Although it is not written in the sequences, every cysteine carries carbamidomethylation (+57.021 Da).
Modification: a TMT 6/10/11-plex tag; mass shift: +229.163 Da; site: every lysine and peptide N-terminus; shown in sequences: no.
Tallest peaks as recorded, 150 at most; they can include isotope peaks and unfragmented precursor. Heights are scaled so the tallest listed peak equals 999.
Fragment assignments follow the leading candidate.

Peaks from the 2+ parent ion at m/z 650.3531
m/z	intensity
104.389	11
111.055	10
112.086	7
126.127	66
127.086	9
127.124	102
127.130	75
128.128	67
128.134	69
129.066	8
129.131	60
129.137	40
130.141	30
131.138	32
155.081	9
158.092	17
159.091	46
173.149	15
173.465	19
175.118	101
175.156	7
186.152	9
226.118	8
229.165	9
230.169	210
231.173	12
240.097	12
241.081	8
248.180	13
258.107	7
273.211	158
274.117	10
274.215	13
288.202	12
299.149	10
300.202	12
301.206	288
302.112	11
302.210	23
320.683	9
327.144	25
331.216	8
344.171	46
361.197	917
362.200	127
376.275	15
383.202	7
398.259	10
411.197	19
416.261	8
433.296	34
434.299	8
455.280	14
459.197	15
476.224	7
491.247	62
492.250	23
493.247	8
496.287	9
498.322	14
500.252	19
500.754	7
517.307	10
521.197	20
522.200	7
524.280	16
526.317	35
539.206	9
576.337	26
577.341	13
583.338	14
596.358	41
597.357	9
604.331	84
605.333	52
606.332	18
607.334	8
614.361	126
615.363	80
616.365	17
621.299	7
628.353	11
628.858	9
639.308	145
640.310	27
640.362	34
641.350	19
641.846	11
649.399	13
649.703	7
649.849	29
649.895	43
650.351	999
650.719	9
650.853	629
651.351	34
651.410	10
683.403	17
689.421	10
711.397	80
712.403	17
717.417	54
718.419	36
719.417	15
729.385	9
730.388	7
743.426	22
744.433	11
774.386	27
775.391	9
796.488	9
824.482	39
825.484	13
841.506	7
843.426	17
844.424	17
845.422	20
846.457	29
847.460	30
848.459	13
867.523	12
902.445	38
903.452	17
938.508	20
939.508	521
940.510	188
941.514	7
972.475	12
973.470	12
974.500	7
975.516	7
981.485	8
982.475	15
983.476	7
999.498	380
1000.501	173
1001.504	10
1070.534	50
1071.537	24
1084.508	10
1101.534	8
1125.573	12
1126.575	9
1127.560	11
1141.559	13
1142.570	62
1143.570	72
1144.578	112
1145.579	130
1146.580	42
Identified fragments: 650.351 = precursor(2+) | 361.197 = y2 | 650.853 = precursor(2+) 13C | 939.508 = b9 | 999.498 = y10 | 301.206 = b1 | 230.169 = whole tag | 940.510 = b9 13C | 1000.501 = y10 13C | 273.211 = a1 | 362.200 = y2 13C | 127.124 = reporter ion | 175.118 = y1 | 711.397 = b7 | 127.130 = reporter ion | 128.134 = reporter ion | 128.128 = reporter ion | 126.127 = reporter ion | 491.247 = y10-H2O(2+) | 129.131 = reporter ion | 159.091 = imm W | 344.171 = y2-NH3 | 129.137 = reporter ion | 824.482 = b8 | 902.445 = y9 | 526.317 = b4 | 640.362 = b6 | 651.351 = precursor(2+) 13C2 | 131.138 = reporter ion | 130.141 = reporter ion | 774.386 = y7 | 302.210 = b1 13C | 845.422 = y8 | 411.197 = int PGAGGA | 500.252 = y10(2+) | 641.350 = precursor-H2O(2+) | 683.403 = a7 | 158.092 = y1-NH3 | 903.452 = y9 13C | 712.403 = b7 13C | 459.197 = y3-NH3 | 982.475 = y10-NH3 | 583.338 = b5 | 498.322 = a4 | 455.280 = b3 | 825.484 = b8 13C | 274.215 = a1 13C | 231.173 = whole tag 13C | 641.846 = precursor-H2O(2+) 13C | 302.112 = int DW | 398.259 = b2 | 274.117 = int DW-CO | 1001.504 = y10 13C2 | 155.081 = int PG | 775.391 = y7 13C | 127.086 = int PG-CO | 796.488 = a8 | 981.485 = y10-H2O | 226.118 = int PGA | 129.066 = int GA | 983.476 = y10-NH3 13C | 476.224 = y3 | 500.754 = y10(2+) 13C | 941.514 = b9 13C2 | 112.086 = imm R-NH3
ID: APGAGGALDWR
ID confidence: 0.99
Monoisotopic mass: 1298.6934 Da
Bond coverage: 10 of 10
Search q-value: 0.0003
Organism: Chaetomium thermophilum
Order not shown by the fragments: none
Likely also present: TCLLEQENDPTQLR, 3+, precursor 649.33. Ions: 288.202 = y2 | 416.261 = y3 | 517.307 = y4 | 604.331 = b3 | 614.361 = y5 | 717.417 = b4 | 729.385 = y6 | 843.426 = y7 | 846.457 = b5 | 972.475 = y8

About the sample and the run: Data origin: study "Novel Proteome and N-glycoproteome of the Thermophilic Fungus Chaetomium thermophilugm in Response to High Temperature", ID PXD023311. organism=Thermochaetoides thermophila. The sample: strain: CGMCC 3.17990; material: mycelium; medium: CCM medium; time: 3 days growth; temperature: 30, 50 and 55 °C mixed in one TMT set; fraction: 8. Digested with trypsin. For these measurements the instrument was Q Exactive Plus and fragmentation was done by HCD.